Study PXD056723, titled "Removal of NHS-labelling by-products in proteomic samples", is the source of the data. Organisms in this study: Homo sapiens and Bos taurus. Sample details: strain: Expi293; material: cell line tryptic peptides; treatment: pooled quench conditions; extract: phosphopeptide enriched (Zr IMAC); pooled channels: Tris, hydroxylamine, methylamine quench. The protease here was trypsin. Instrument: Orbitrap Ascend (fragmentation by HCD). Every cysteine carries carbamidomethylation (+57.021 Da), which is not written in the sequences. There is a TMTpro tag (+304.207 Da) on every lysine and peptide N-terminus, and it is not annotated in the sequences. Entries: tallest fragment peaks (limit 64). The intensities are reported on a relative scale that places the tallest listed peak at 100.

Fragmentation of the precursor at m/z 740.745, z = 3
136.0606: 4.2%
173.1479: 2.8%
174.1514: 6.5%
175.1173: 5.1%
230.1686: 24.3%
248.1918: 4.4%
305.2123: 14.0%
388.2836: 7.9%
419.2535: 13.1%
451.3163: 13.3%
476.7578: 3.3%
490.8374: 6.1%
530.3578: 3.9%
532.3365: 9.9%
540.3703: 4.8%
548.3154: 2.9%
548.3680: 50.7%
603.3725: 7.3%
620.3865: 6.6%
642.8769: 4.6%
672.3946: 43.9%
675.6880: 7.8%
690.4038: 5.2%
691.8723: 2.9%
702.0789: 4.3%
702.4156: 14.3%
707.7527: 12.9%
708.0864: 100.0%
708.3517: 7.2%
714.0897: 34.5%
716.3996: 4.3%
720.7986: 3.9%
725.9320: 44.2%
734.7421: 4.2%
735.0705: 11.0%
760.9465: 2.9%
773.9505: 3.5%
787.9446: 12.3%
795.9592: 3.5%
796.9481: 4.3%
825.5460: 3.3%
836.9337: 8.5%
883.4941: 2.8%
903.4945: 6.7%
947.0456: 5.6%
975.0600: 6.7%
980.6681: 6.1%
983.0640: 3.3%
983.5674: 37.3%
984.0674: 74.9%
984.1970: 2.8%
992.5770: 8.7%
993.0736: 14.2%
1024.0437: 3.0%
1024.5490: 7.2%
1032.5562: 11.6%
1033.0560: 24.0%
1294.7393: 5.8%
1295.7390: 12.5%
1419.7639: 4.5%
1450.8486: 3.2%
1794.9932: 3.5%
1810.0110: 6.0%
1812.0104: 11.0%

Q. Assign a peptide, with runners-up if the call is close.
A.
#1 NLAS[Phospho]PNCVKPK (confidence 0.99)

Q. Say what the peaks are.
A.
451.32 y1
548.37 y2
980.67 y3
490.84 y3^2+
540.37 y4^2+
620.39 y5^2+
1450.85 y7
725.93 y7^2+
419.25 b1
532.34 b2
603.37 b3
836.93 b9^2+
530.36 y2-18
795.96 y9-98^2+
672.39 b4-98
883.49 b6-98
787.94 b9-98^2+
708.09 p-98^3+
734.74 p-18^3+
735.07 p-17^3+
903.49 internal PNCVK
305.21 tag ion

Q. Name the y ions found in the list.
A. y1, y2, y3, y4, y5 and y7.

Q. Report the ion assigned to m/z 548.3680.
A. The peak at m/z 548.3680 comes from y2, that is, the last 2 residues (PK), charge 1+.